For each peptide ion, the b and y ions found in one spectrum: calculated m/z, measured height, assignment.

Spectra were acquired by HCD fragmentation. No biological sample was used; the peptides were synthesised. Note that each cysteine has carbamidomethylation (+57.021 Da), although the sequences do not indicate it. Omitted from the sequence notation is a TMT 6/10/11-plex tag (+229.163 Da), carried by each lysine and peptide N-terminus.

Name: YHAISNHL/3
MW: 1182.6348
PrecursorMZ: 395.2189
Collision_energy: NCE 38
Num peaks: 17
132.102 7 y1
265.650 82 b2(2+)
269.161 37 y2
301.168 28 b3(2+)
357.710 5 b4(2+)
383.204 5 y3
393.234 100 b1
401.226 7 b5(2+)
458.248 1 b6(2+)
470.236 13 y4
530.292 75 b2
583.320 5 y5
601.330 41 b3
654.357 3 y6
714.414 5 b4
801.446 2 b5
915.489 4 b6

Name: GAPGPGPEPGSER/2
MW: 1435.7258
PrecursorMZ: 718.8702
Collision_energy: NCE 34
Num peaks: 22
175.119 29 y1
287.192 23 b1
304.162 2 y2
358.229 100 b2
391.194 1 y3
448.215 1 y4
455.282 3 b3
463.222 7 y9(2+)
491.733 3 y10(2+)
512.303 17 b4
540.259 11 y11(2+)
545.268 72 y5
575.778 4 y12(2+)
666.377 10 b6
771.363 4 y7
828.385 2 y8
892.473 27 b8
925.437 5 y9
982.459 4 y10
1079.512 33 y11
1150.549 3 y12
1262.621 4 b12

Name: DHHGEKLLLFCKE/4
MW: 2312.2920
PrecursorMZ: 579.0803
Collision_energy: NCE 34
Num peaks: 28
148.060 7 y1
310.161 15 b3(2+)
333.178 4 y3(2+)
338.672 11 b4(2+)
345.197 67 b1
388.217 45 b6(3+)
403.193 13 b5(2+)
406.712 3 y4(2+)
425.912 100 b7(3+)
463.607 73 b8(3+)
482.256 51 b2
501.301 30 b9(3+)
505.318 35 y2
550.324 10 b10(3+)
581.822 8 b6(2+)
611.355 9 y11(3+)
619.315 3 b3
638.364 18 b7(2+)
665.349 54 y3
694.906 17 b8(2+)
751.448 16 b9(2+)
754.967 8 y8(2+)
812.417 48 y4
819.489 4 y9(2+)
824.982 5 b10(2+)
847.999 24 y10(2+)
925.501 21 y5
1038.586 4 y6

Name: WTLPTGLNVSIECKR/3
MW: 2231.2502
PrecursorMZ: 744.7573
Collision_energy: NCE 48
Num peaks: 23
175.119 53 y1
266.692 2 y2(2+)
346.707 7 y3(2+)
411.229 3 y4(2+)
416.250 85 b1
511.287 1 y6(2+)
517.297 100 b2
532.377 4 y2
560.821 1 y7(2+)
630.381 63 b3
692.407 10 y3
702.895 2 y10(2+)
801.945 2 y12(2+)
821.450 5 y4
828.482 5 b5
885.503 17 b6
934.534 2 y5
998.587 2 b7
1021.566 8 y6
1112.630 2 b8
1120.635 4 y7
1234.677 3 y8
1404.783 2 y10

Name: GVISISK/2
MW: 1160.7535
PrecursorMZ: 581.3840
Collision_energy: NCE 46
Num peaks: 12
287.192 91 b1
332.216 2 y4(2+)
376.276 30 y1
386.260 100 b2
463.308 44 y2
499.344 49 b3
576.392 14 y3
586.376 59 b4
663.424 27 y4
699.460 10 b5
776.508 7 y5
786.492 4 b6

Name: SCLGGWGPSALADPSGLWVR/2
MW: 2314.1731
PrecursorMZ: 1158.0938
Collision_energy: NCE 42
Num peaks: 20
175.119 21 y1
274.187 3 y2
317.202 16 b1
460.267 3 y3
477.233 28 b2
573.351 2 y4
590.317 10 b3
630.372 3 y5
647.338 16 b4
704.360 21 b5
717.404 1 y6
814.457 100 y7
863.439 4 y17(2+)
890.439 9 b6
929.484 1 y8
947.461 8 b7
1131.545 2 b9
1202.583 2 b10
1315.667 1 b11
1501.731 1 b13

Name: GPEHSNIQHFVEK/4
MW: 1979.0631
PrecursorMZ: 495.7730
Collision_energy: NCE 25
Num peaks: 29
287.192 2 b1
302.697 3 y3(2+)
325.677 38 b4(2+)
369.193 14 b5(2+)
376.231 10 y4(2+)
376.276 23 y1
410.546 69 b9(3+)
426.214 12 b6(2+)
444.761 11 y5(2+)
459.568 60 b10(3+)
482.756 15 b7(2+)
489.935 9 y10(3+)
492.591 25 b11(3+)
505.318 100 y2
508.790 3 y6(2+)
513.287 36 b3
535.605 8 b12(3+)
546.785 58 b8(2+)
565.332 6 y7(2+)
604.387 87 y3
615.315 78 b9(2+)
622.353 20 y8(2+)
650.346 3 b4
665.869 51 y9(2+)
688.849 9 b10(2+)
734.399 3 y10(2+)
751.455 22 y4
888.514 2 y5
1092.564 9 b8

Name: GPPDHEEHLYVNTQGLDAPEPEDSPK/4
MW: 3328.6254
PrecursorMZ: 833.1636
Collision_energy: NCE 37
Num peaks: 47
237.168 7 y2(2+)
287.192 8 b1
367.195 4 b5(2+)
376.276 26 y1
384.244 2 b2
414.542 2 b9(3+)
431.716 4 b6(2+)
451.245 100 y6(2+)
468.896 5 b10(3+)
473.328 100 y2
496.238 13 b7(2+)
501.919 4 b11(3+)
515.766 1 y7(2+)
539.933 9 b12(3+)
560.361 72 y3
564.293 13 y8(2+)
564.767 80 b8(2+)
573.616 10 b13(3+)
596.324 37 b4
599.811 5 y9(2+)
616.302 3 b14(3+)
621.309 71 b9(2+)
635.309 10 b15(3+)
675.387 45 y4
702.841 70 b10(2+)
711.346 2 b17(3+)
733.383 7 b5
752.375 38 b11(2+)
804.430 18 y5
809.397 36 b12(2+)
810.391 13 b20(3+)
859.920 11 b13(2+)
862.426 10 b6
901.483 76 y6
923.950 9 b14(2+)
952.460 20 b15(2+)
963.486 3 y16(2+)
991.468 13 b7
1009.003 4 b16(2+)
1030.525 5 y7
1066.516 17 b17(2+)
1102.035 5 b18(2+)
1127.578 21 y8
1241.611 7 b9
1313.642 2 y10
1404.675 5 b10
1503.743 3 b11

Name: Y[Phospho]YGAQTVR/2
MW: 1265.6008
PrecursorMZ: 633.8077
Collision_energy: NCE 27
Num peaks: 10
175.119 100 y1
274.187 12 y2
375.235 18 y3
473.200 12 b1
503.294 10 y4
631.352 8 y6
693.285 11 b3
764.322 18 b4
794.416 10 y7
892.380 14 b5

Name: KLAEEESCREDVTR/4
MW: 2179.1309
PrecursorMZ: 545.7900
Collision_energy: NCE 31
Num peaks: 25
175.119 28 y1
259.140 6 y6(3+)
276.167 5 y2
294.218 9 b1(2+)
350.760 12 b2(2+)
375.235 41 y3
386.278 16 b3(2+)
450.800 18 b4(2+)
490.262 13 y4
511.738 53 y8(2+)
515.321 36 b5(2+)
521.285 13 b9(3+)
564.299 9 b10(3+)
576.259 26 y9(2+)
579.842 66 b6(2+)
602.642 100 b11(3+)
619.305 13 y5
623.358 16 b7(2+)
635.664 13 b12(3+)
640.780 11 y10(2+)
669.347 29 b13(3+)
703.374 3 b8(2+)
705.302 7 y11(2+)
740.820 7 y12(2+)
797.362 8 y13(2+)